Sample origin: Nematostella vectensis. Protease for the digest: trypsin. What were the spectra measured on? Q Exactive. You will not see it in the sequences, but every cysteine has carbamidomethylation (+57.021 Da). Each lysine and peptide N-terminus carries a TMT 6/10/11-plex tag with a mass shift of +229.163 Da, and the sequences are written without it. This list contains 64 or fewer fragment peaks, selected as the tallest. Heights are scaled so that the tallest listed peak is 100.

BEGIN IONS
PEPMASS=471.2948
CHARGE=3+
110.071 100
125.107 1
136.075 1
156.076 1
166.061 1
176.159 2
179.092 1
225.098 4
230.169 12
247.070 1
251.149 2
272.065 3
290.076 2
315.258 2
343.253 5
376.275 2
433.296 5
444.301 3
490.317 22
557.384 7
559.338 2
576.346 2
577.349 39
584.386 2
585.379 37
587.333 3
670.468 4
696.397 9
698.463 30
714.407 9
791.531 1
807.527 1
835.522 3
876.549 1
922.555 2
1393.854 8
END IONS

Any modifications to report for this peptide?
No, none to report.

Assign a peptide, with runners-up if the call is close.
* LEILHSGGK | 99%

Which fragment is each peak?
imm. H 110.071, y(4)+ 577.349, b(3)+ 585.379, b(4)+ 698.463, y(3)+ 490.317, intact tag 230.169, y(5)-H2O+ 696.397, y(5)+ 714.407, a(3)+ 557.384, y(2)+ 433.296, b(1)+ 343.253, a(4)+ 670.468, int. HS 225.098, a(2)+ 444.301, b(5)+ 835.522, y(1)+ 376.275, y(4)-H2O+ 559.338, b(6)+ 922.555, a(1)+ 315.258, int. LH 251.149, a(5)+ 807.527

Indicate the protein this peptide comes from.
Hemicentin-1-like von Willebrand factor A domain-containing protein (NEMVEDRAFT_v1g207416, A7S664), residues 881 to 889.

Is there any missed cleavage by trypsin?
None.

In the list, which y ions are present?
y1, y2, y3, y4 and y5.